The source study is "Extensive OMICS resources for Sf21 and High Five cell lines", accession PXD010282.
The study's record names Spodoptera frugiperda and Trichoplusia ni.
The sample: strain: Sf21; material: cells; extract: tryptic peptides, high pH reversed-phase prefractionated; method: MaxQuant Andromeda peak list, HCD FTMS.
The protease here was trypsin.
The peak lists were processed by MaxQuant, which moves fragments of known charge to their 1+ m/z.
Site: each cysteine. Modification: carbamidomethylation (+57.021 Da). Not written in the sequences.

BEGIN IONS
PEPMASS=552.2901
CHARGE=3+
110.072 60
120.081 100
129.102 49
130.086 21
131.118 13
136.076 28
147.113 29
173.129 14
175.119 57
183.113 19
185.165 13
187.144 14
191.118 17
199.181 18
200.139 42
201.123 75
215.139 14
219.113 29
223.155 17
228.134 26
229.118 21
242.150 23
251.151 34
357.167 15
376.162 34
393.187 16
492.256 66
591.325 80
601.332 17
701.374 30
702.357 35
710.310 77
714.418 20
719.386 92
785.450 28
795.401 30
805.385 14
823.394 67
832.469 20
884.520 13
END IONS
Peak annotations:
- 175.119: y1 +R
- 393.187: y2 +W(diox)
- 492.256: y3 +V
- 591.325: y4 +V
- 719.386: y5 +Q
- 832.469: y6 +L
- 251.151: b2 +HL
- 710.310: b7
- 823.394: b8 +L
- 376.162: y2-NH3
- 702.357: y5-NH3
- 805.385: b8-H2O
- 223.155: a2
- 795.401: a8
- 173.129: internal LS-CO
- 183.113: internal LS-H2O
- 200.139: internal QV-CO
- 201.123: internal LS
- 228.134: internal QV
- 242.150: internal LQ
- 110.072: H immonium
Peptide call: HLSEEGGLLQVVW(diox)R
Match confidence: 90%
Calculated monoisotopic mass: 1653.8475 Da
Precursor neutral mass: 1653.848 Da
Residues whose order the peaks leave open: H1-L2, S3-G7